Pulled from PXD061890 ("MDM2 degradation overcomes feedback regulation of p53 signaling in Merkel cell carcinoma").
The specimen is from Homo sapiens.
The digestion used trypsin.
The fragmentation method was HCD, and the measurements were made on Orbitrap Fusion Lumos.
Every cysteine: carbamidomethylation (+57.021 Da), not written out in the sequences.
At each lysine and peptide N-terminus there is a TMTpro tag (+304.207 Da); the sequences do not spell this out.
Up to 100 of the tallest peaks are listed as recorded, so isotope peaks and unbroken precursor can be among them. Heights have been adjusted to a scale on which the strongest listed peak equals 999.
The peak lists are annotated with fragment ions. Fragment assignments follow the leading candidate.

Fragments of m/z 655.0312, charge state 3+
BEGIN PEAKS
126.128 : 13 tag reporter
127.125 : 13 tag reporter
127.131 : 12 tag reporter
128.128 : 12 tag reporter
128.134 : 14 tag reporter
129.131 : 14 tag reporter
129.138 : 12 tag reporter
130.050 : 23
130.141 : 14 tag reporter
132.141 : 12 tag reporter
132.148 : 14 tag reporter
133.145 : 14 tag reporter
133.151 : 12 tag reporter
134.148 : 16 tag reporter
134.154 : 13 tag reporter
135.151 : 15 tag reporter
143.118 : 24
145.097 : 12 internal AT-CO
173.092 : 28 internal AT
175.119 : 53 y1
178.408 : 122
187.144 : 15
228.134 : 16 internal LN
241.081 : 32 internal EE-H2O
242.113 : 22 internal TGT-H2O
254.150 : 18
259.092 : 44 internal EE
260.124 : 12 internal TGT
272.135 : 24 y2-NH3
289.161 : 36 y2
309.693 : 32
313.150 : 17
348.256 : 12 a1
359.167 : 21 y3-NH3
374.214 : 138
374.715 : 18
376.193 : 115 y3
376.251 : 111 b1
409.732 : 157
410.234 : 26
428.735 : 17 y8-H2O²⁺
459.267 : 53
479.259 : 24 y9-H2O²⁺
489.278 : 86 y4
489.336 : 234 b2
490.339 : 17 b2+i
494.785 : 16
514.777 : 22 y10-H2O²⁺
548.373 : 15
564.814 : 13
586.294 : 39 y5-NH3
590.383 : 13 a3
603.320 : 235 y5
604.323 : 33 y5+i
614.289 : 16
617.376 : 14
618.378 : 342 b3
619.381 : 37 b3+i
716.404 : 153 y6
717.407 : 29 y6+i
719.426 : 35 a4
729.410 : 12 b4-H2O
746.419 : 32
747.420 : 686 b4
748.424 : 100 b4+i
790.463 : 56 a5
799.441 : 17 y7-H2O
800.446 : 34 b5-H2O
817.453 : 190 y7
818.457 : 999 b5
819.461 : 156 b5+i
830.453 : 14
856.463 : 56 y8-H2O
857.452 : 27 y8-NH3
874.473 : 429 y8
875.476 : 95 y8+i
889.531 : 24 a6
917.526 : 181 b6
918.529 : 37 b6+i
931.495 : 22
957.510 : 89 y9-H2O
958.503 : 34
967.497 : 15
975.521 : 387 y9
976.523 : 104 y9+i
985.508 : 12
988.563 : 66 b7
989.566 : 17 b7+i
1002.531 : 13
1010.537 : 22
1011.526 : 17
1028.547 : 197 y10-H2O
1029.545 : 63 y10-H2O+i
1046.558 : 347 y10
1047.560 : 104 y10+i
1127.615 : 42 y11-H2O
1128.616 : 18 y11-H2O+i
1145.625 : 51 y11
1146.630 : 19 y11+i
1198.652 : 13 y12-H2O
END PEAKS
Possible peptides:
#1 ALEEAVATGTLNLSNR | 0.99
Modifications: only the fixed ones; Elemental formula: C77[13C]7H144N22[15N]2O29; Intensity explained: 88%; Protein: Leucine-rich repeat and calponin homology domain-containing protein 4 (LRCH4, O75427); Residues: 37-52; Organism: Homo sapiens